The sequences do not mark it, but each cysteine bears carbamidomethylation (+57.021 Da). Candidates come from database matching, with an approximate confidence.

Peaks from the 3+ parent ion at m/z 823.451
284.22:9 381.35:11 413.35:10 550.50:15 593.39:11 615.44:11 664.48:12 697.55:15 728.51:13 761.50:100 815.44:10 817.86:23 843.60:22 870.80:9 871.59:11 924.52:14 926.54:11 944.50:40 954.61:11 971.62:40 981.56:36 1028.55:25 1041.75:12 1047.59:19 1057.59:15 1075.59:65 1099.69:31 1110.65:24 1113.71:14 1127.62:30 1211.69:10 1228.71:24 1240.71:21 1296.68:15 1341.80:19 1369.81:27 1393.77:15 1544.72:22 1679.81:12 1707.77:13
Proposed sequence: LGREELEGSGVLEKQDIIDVLR
Confidence in the match: fairly high
Could also be: none close
Elemental formula: C106H182N30O37 | Explained intensity: 41% | Bonds covered: 9 of 21 | Neutral mass: 2467.331 Da
What each peak is: 971.62 y8; 1099.69 y9; 1127.62 b11; 1369.81 b13; 1028.55 b10; 1228.71 y10; 817.86 parent-18^3+; 843.60 y7; 1240.71 b12; 1341.80 y11; 550.50 y9^2+; 728.51 y6; 1041.75 b19^2+; 615.44 y5; 954.61 y8-17; 1211.69 y10-17; 870.80 b16^2+

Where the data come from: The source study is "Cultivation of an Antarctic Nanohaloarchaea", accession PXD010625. Experimental condition: run type: fraction series; organism: Candidatus Nanohaloarchaeum antarcticus with Halorubrum lacusprofundi (enrichment co-culture); material: cells (whole cell protein extract); extract: SDS-PAGE gel slice, in-gel trypsin digest; fraction: gel slice 95-175 kDa. The proteins had been digested by trypsin. Instrument for these spectra: Orbitrap Fusion Lumos. MS2 resolution: low (0.5 m/z tolerance).